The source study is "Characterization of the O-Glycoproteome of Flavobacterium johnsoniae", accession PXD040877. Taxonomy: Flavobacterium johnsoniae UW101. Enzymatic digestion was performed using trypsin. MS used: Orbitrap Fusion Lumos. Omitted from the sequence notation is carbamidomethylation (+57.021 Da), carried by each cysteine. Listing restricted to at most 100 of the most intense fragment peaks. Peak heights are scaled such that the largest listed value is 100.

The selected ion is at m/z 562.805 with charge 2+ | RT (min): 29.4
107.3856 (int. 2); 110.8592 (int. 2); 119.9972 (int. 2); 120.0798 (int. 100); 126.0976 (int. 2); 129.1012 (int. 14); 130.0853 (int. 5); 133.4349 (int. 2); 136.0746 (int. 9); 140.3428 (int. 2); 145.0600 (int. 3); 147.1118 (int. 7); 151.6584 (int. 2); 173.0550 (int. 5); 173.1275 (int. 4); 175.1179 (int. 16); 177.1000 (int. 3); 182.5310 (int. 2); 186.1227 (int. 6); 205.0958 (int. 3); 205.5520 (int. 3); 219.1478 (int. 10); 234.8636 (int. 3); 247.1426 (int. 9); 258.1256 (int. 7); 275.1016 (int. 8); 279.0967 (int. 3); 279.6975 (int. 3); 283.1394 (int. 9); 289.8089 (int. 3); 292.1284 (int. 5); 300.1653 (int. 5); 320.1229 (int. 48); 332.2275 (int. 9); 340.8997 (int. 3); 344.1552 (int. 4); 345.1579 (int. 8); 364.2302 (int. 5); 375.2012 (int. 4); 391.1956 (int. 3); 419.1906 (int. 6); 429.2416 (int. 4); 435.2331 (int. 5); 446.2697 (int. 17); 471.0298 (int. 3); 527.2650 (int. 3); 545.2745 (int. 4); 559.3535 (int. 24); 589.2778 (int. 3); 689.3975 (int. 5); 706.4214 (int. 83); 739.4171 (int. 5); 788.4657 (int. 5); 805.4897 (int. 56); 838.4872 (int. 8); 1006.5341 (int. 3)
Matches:
* DGFVFINGKK (confidence 0.99)
Mods: none
Theoretical neutral mass: 1123.6026 Da
Intensity explained: 76%
Cleavages seen: 7 of 9
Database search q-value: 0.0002
Observed mass: 1123.595 Da
Fragment annotation: 120.0798 -> imm F, 129.1012 -> y1-H2O, 130.0853 -> y1-NH3, 145.0600 -> a2, 147.1118 -> y1, 173.0550 -> b2, 177.1000 -> internal-GF-CO, 186.1227 -> internal-GK, 205.0958 -> internal-GF, 219.1478 -> internal-FV-CO, 247.1426 -> internal-FV, 292.1284 -> a3, 300.1653 -> internal-NGK, 320.1229 -> b3, 332.2275 -> y3, 375.2012 -> internal-FIN, 391.1956 -> a4, 419.1906 -> b4, 429.2416 -> y4-NH3, 446.2697 -> y4, 559.3535 -> y5, 689.3975 -> y6-NH3, 706.4214 -> y6, 788.4657 -> y7-NH3, 805.4897 -> y7